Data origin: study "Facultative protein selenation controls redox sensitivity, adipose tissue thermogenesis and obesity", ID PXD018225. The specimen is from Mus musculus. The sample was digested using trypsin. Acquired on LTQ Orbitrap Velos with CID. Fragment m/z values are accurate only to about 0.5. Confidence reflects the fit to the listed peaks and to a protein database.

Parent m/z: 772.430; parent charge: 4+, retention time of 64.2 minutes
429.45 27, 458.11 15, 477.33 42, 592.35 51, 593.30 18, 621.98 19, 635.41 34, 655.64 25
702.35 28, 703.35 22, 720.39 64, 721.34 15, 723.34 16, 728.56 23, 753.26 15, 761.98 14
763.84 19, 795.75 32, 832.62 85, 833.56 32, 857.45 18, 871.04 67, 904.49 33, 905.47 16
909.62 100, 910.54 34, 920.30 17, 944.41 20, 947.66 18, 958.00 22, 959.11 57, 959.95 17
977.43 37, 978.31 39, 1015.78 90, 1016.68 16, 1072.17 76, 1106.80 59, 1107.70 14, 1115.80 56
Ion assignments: y2 +TK(tmt) at 477.33 | y3 +D at 592.35 | y4 +Q at 720.39 | y5 +H at 857.45 | y5++ at 429.45 | y6 +S at 944.41 | y9++ +VLL at 635.41 | y15+++ at 728.56 | y17+++ +MA at 795.75 | y20+++ +EML at 920.30 | b4 at 702.35 | b6 +MA at 904.49 | b9++ +PSK(tmt) at 723.34 | b12++ +EQD at 909.62 | b13++ +V at 959.11 | b14++ +L at 1015.78 | b15++ +L at 1072.17 | b16++ +S at 1115.80 | b18+++ +HQ at 832.62 | b19+++ +D at 871.04 | b16-H2O++ at 1106.80 | y3 isotope at 593.30 | y4 isotope at 721.34 | b6 isotope at 905.47
Interpretation: (tmt)-VEMLMAPSK(tmt)EQDVLLSHQDTK(tmt)
Chance of being right: 0.99
Modifications: a TMT 6/10/11-plex tag on the N-terminus, a TMT 6/10/11-plex tag on K9 and a TMT 6/10/11-plex tag on K21
Molecular formula: C126[13C]12H231N30[15N]3O41S2
Calculated monoisotopic mass: 3085.6760 Da
Taxon: Mus musculus
Observed mass: 3085.691 Da